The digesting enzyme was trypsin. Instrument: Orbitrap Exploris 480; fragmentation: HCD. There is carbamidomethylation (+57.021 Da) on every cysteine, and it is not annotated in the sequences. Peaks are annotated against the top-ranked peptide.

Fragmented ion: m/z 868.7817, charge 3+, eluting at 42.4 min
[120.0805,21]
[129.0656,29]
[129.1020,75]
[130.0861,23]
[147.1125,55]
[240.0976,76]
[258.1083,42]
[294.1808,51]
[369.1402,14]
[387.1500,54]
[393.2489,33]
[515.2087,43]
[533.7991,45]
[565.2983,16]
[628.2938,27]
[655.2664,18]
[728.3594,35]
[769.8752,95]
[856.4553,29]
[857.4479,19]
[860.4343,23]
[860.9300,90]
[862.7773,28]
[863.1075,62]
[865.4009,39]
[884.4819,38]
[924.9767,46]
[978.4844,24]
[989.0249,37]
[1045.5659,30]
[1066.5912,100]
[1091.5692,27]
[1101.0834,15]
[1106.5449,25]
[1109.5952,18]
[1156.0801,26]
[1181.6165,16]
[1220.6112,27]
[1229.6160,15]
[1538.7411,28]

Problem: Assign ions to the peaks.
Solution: 1066.59: y9 | 769.88: b13²⁺ | 860.93: y15²⁺ | 240.10: b2-H2O | 129.10: y1-H2O | 863.11: precursor-NH3³⁺ | 147.11: y1 | 387.15: b3 | 294.18: y2 | 924.98: y16²⁺ | 533.80: y9²⁺ | 515.21: b4 | 258.11: b2 | 884.48: b7 | 989.02: y17²⁺ | 728.36: y6 | 393.25: y3 | 1045.57: y18²⁺ | 856.46: y7 | 862.78: precursor-H2O³⁺ | 1538.74: b13 | 1220.61: b21-H2O²⁺ | 628.29: b5 | 1156.08: b20²⁺ | 1106.54: b19²⁺ | 130.09: y1-NH3 | 120.08: immonium F | 1109.60: b9 | 655.27: PQGEQD internal | 1181.62: y10 | 565.30: y5 | 1229.62: b21²⁺ | 1101.08: y19-NH3²⁺ | 369.14: b3-H2O

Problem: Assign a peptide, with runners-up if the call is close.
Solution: {"[Acetyl]-SQEQLKKPQGEQDPIKYGDVFK": "firm"}

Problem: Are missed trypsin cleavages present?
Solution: 2, on the C-terminal side of K6 and K16.

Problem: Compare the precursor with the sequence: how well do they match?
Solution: Error +0.1 ppm vs. calculated m/z 868.7817.